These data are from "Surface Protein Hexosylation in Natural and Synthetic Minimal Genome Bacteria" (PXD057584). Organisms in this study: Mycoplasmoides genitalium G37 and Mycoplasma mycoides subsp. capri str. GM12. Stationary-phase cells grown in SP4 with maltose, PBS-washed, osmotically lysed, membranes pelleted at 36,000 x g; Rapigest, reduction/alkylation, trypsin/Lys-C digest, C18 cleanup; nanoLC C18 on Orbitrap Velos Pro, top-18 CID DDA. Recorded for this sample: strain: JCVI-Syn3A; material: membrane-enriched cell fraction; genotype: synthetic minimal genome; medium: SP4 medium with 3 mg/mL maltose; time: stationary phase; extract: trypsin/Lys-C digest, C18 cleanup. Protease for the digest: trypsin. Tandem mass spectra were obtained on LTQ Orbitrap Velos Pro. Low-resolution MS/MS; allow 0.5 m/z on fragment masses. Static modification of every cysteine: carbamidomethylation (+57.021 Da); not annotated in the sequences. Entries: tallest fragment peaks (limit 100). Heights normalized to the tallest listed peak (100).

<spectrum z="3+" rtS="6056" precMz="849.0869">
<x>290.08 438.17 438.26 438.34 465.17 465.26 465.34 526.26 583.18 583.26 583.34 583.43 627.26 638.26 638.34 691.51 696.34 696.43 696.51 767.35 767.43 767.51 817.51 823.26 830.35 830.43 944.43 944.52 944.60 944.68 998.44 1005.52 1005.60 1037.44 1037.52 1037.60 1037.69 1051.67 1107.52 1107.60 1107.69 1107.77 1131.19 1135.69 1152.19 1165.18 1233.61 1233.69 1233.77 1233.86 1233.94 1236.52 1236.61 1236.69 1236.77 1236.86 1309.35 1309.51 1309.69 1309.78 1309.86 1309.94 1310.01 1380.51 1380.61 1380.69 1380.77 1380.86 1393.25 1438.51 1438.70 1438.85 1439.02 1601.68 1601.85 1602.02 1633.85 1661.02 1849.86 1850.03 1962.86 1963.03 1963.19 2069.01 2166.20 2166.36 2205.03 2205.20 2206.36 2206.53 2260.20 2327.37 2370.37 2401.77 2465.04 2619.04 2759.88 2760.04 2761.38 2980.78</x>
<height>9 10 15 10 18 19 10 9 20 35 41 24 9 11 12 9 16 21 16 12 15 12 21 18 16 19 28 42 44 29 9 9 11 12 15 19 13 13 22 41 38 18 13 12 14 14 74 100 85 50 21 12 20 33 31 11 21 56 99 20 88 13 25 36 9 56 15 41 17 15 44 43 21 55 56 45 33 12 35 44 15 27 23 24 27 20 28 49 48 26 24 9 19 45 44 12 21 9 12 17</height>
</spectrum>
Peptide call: IELSDSSLVYEPETSQALGFGFR, 0.90
Mass error: +0.2 ppm | Explained intensity: 19% | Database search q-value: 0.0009 | Neutral mass: 2544.239 Da
Identified fragments:
  526.26 y4
  583.34 y5
  627.26 b6-H2O
  696.43 y6
  767.43 y7
  944.60 b9
  1107.60 b10
  1152.19 y21++
  1236.69 b11
  1309.69 y12
  1438.70 y13
  1601.85 y14
  1850.03 b17
  1963.03 b18